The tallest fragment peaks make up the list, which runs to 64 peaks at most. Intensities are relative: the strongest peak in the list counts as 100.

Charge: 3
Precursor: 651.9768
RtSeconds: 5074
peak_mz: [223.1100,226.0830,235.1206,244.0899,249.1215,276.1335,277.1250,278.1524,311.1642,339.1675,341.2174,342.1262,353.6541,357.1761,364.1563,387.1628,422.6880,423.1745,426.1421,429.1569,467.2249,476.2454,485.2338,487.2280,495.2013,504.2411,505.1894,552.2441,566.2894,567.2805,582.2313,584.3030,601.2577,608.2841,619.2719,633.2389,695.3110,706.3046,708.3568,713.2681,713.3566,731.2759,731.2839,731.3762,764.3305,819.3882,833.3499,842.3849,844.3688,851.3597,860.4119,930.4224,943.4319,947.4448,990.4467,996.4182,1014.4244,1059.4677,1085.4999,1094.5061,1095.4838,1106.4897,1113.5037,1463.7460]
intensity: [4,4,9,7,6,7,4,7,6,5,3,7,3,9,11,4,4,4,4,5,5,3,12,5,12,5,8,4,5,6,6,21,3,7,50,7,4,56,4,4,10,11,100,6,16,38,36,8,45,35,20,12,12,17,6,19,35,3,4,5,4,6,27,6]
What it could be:
#1 ENLQVFEFQLSPEDMK - 99%
Modified residues: none | Chemical formula: C87H132N20O29S | Calculated mass: 1952.9190 Da | Precursor mass error: -5.3 ppm
Interpreted peaks: 226.08 b2-H2O+, 244.09 b2+, 278.15 y2+, 339.17 b3-H2O+, 341.22 internal LQV, 342.13 internal PED, 353.65 y6++, 357.18 b3+, 429.16 internal SPED, 467.22 b4-H2O+, 476.25 internal FQLS, 485.23 b4+, 504.24 internal QVFE, 505.19 y4-NH3+, 552.24 internal FEFQ, 566.29 b5-H2O+, 567.28 b5-NH3+, 584.30 b5+, 601.26 y5-H2O+, 619.27 y5+, 706.30 y6+, 713.36 b6-H2O+, 731.38 b6+, 819.39 y7+, 860.41 b7+, 930.42 y8-NH3+, 947.44 y8+, 990.45 b8-NH3+, 1094.51 y9+
Probably mixed in: HPWDDISYVLPEHMSM (3+, m/z 652.96): 731.28 y6+, 764.33 b6+, 844.37 y7+, 851.36 b7+, 943.43 y8+, 1014.42 b8+, 1106.49 y9+

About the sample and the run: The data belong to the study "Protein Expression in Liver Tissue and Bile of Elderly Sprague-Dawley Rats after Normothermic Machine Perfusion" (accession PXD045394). Taxonomy: Rattus norvegicus. The sample: strain: Sprague-Dawley; material: liver tissue. Protease for the digest: trypsin. Data acquired on impact II.